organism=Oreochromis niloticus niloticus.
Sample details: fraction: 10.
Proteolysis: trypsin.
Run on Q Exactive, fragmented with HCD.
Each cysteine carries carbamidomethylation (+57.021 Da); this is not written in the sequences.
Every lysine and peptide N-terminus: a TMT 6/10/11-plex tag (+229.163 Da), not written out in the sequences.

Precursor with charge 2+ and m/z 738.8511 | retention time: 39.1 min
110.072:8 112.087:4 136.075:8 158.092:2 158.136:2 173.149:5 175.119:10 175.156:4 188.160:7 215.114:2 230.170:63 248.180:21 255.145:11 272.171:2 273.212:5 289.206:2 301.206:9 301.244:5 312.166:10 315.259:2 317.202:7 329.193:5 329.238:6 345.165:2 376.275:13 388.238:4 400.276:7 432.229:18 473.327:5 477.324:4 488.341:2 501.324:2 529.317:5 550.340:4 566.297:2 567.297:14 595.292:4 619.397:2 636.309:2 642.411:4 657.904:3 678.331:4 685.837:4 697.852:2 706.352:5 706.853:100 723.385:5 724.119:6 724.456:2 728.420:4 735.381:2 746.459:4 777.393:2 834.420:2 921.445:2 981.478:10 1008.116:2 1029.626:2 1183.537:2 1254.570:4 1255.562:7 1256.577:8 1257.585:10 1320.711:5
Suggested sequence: SDYM[+15.9949]VGSYGPR
Match probability: 99%
Could also be: none in contention
Chemical formula: C61[13C]4H98N15[15N]O21S | Intensity explained: 58% | Observed mass: 1475.688 Da
Fragment matches: 175.119 is y1, 272.171 is y2, 329.193 is y3, 636.309 is y6, 735.381 is y7, 317.202 is b1, 432.229 is b2, 595.292 is b3, 158.092 is y1-NH3, 255.145 is y2-NH3, 312.166 is y3-NH3, 981.478 is y9-CH4SO, 678.331 is b4-CH4SO, 777.393 is b5-CH4SO, 834.420 is b6-CH4SO, 921.445 is b7-CH4SO, 289.206 is a1, 567.297 is a3, 706.853 is p-CH4SO++, 112.087 is imm(R-NH3), 136.075 is imm(Y), 230.170 is cleaved tag